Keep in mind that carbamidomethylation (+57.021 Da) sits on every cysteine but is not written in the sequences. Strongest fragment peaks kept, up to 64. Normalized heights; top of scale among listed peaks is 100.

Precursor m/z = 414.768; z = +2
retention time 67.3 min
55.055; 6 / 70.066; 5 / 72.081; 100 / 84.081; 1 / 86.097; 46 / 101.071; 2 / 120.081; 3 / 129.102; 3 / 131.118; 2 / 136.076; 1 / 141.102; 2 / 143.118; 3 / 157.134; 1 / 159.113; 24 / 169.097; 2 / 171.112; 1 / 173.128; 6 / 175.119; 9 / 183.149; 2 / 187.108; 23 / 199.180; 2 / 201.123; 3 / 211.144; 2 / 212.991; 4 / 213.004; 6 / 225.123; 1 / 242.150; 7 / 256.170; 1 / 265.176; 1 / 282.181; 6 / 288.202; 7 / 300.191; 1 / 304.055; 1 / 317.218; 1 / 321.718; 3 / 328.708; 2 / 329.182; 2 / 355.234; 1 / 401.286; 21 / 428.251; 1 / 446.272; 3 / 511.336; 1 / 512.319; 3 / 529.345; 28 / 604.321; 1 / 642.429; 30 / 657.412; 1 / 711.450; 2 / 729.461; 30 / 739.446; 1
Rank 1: VSLQILR
Posterior probability: 99%
Mods: none | Molecular formula: C37H69N11O10 | Calculated mass: 827.5229 Da | Intensity explained: 86% | Cleavages seen: 6 of 6 | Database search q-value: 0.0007 | Species: Cryptococcus neoformans | Measured neutral mass: 827.521 Da
Peak assignments: y1 175.119 | y2 288.202 | y3 401.286 | y4 529.345 | y4^2+ 265.176 | y5 642.429 | y5^2+ 321.718 | y6 729.461 | b2 187.108 | b3 300.191 | b4 428.251 | y4-H2O 511.336 | y4-NH3 512.319 | y6-H2O 711.450 | b2-H2O 169.097 | b3-H2O 282.181 | a2 159.113 | internal-SL-CO 173.128 | internal-SL 201.123 | internal-LQ 242.150 | internal-SLQ 329.182 | internal-LQI 355.234 | V immonium 72.081 | L/I immonium 86.097 | Q immonium 101.071

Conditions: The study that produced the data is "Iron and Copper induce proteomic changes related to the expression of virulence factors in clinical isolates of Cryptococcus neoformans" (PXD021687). The sample was taken from Cryptococcus neoformans VNI. Cells were broken by bead beating in lysis buffer and the cytoplasmic extract was cleaned on a concentrator gel. Proteins were reduced, alkylated and digested in-gel with trypsin. Label-free nanoLC-MS/MS was run on an EASY-nLC1000 with a Q Exactive HF. The sample: strain: clinical isolate 2807 (VNI); material: cytoplasmic protein extract of yeast cells; medium: minimal medium. Enzymatic digestion was performed using trypsin. The spectra were recorded on Q Exactive HF.